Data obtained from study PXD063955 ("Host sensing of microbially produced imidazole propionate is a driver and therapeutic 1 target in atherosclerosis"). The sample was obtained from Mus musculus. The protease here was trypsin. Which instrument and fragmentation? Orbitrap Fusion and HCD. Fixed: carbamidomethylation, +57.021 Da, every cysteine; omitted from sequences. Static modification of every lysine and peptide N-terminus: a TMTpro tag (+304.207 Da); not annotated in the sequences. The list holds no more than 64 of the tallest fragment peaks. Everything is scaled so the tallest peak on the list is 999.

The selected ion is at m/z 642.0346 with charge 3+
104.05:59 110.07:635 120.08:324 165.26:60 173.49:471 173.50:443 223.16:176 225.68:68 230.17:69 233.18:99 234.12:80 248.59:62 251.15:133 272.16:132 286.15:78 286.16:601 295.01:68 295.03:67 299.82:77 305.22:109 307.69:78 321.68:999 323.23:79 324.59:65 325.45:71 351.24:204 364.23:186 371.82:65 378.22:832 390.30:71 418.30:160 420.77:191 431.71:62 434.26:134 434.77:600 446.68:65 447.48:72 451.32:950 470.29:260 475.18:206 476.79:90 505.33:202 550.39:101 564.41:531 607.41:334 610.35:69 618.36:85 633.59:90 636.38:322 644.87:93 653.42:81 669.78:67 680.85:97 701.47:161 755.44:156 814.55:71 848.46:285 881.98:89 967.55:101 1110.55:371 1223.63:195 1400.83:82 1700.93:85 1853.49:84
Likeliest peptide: ISMPDFDLHLK (99%)
Formula: C76[13C]14H144N16[15N]4O23S; Mass error: +1.8 ppm; Share of listed intensity explained: 39%; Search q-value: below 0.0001; Organism: Mus musculus; Order not shown by the fragments: P4-D5, F6-D7
Marked peaks:
  451.32 y1
  564.41 y2
  701.47 y3
  351.24 y3++
  814.55 y4
  644.87 y8++
  418.30 b1
  505.33 b2
  636.38 b3
  848.46 b5
  1110.55 b7
  1223.63 b8
  680.85 b9++
  618.36 b3-H2O
  390.30 a1
  475.18 PDFD internal
  104.05 Imm-M
  110.07 Imm-H
  120.08 Imm-F
  305.22 intact tag